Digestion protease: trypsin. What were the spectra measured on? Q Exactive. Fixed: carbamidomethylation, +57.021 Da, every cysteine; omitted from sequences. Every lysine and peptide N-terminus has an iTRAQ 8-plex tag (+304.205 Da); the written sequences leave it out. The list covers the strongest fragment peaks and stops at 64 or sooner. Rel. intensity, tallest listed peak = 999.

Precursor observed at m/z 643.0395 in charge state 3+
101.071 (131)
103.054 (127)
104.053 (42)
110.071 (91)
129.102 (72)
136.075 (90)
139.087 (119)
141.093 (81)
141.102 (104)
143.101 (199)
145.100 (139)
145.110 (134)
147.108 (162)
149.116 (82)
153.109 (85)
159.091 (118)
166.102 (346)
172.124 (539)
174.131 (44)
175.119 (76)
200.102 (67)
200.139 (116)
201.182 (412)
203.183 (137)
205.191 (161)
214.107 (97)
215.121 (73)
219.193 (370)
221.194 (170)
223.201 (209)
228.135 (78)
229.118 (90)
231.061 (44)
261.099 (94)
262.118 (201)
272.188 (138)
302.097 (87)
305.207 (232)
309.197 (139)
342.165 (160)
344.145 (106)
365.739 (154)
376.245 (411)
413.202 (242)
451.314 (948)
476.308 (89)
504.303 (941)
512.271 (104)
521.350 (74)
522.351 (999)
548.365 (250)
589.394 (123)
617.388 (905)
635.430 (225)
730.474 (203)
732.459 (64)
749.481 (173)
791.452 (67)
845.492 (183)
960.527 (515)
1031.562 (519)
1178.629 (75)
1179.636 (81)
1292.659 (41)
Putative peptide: AQIIDDAFNLAK
Probability correct: 99%
Modified residues: only the fixed ones
Elemental formula: C73[13C]14H143N21[15N]2O25
Monoisotopic mass: 1926.1036 Da
Mass error: -3.6 ppm
Cleavages seen: 11 of 11
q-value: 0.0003
Protein's organism: Ctenopharyngodon idella
Precursor neutral mass: 1926.097 Da
Residues the ladder does not order: none
Annotated peaks:
immonium Q: 101.07
int NL-CO: 200.14
int NL: 228.14
int ID: 229.12
int DD: 231.06
int FN: 262.12
int DDA: 302.10
whole tag: 305.21
int IDD: 344.15
b1: 376.25
y1: 451.31
a2: 476.31
b2: 504.30
y2: 522.35
a3: 589.39
b3: 617.39
y3: 635.43
b4: 730.47
y4-NH3: 732.46
y4: 749.48
b5: 845.49
b6: 960.53
b7: 1031.56
b8: 1178.63
y8-H2O: 1179.64
b9: 1292.66